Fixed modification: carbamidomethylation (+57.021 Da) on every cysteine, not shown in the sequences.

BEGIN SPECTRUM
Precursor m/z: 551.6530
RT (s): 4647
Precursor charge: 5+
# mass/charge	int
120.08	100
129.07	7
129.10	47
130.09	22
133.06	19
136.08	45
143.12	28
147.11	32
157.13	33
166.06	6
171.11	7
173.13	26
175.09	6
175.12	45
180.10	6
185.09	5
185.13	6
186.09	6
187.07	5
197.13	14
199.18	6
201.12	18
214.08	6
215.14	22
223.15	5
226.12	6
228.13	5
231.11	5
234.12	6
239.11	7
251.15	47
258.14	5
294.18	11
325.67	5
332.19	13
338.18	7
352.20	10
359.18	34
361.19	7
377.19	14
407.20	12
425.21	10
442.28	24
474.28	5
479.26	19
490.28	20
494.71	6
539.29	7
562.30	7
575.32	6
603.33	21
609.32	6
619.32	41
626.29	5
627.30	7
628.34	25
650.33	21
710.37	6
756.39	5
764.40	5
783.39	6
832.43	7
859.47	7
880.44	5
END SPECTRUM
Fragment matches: 175.12 y1 +R | 361.19 y2 +W | 474.28 y3 +I | 603.33 y4 +E | 251.15 b2 +LH | 338.18 b3 +S | 425.21 b4 +S | 650.33 b6 +PQ | 325.67 b6(2+) | 407.20 b4-H2O | 223.15 a2
Putative peptide: LHSSPQM(ox)AAQHNM(ox)VDDGSGGVEIWR
Estimated confidence: 60%
Alternatives: LHSSPQMAAQHNM(ox)VDDGSGGVEIW(ox)R (prob. 20%); LHSSPQM(ox)AAQHNMVDDGSGGVEIW(ox)R (prob. 10%)
Taxon: Mus musculus | Observed mass: 2753.229 Da
Further peaks fit a co-eluting peptide: AITHLNNNFM(ox)FGQK (3+), giving 147.11 y1 | 185.13 b2 | 332.19 y3 | 479.26 y4 | 626.29 y5 | 764.40 b7

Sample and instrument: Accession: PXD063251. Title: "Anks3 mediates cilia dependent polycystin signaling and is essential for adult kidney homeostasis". The sample derives from Mus musculus. Experimental condition: strain: Pkd1 flox/flox; Pax8rtTA; TetOCre; material: primary kidney cell culture; extract: anti-Anks3 immunoprecipitate, 75 kDa gel band. Digestion protease: trypsin. Instrument: Q Exactive Plus.